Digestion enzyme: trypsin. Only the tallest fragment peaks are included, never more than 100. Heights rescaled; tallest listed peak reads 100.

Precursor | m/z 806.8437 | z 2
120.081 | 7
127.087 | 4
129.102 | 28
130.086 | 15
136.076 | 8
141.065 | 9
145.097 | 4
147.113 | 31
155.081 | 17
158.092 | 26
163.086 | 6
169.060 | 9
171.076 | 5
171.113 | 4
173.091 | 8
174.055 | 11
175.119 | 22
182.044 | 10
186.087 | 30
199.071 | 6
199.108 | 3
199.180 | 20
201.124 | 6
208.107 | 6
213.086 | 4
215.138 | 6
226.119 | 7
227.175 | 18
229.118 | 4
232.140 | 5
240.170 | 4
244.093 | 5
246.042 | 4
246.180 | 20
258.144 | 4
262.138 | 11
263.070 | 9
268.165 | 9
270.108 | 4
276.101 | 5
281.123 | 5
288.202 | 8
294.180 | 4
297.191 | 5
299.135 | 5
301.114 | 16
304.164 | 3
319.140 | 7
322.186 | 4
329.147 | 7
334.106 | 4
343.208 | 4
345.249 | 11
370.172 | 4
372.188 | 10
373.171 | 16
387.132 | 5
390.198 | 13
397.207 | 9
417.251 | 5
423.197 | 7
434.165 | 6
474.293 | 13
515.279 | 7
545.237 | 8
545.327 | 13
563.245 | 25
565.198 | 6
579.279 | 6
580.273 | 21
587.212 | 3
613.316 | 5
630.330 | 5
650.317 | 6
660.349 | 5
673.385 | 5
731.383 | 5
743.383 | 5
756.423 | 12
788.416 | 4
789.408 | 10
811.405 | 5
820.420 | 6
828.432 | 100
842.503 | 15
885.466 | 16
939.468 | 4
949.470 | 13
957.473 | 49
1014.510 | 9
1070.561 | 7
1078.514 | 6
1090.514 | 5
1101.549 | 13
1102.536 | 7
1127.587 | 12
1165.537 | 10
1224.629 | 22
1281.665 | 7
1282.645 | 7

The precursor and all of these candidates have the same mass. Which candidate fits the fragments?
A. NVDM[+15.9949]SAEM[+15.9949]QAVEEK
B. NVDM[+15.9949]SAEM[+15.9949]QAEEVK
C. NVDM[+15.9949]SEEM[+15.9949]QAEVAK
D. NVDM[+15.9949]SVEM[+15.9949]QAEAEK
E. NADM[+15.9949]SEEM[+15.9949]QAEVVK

Choice E, NADM[+15.9949]SEEM[+15.9949]QAEVVK. Matched b and y ions: 2 for A, 3 for B, 2 for C, 2 for D and 12 for E.

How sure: 0.99
What each peak is: 129.10: y1-H2O; 130.09: y1-NH3; 147.11: y1; 158.09: a2; 169.06: b2-NH3; 186.09: b2; 246.18: y2; 301.11: b3; 329.15: int QAE; 334.11: int ADM[+15.9949]; 345.25: y3; 474.29: y4; 545.33: y5; 673.39: y6; 756.42: y7-CH4SO; 820.42: y7; 885.47: y8-CH4SO; 949.47: y8; 1014.51: y9-CH4SO; 1078.51: y9; 1165.54: y10
Likely also present: ATASGPGIEPTGNQVGR, 2+, precursor 806.41. Ions: 173.09: b2; 175.12: y1; 232.14: y2; 630.33: y6; 828.43: y8; 957.47: y9; 1070.56: y10; 1224.63: y12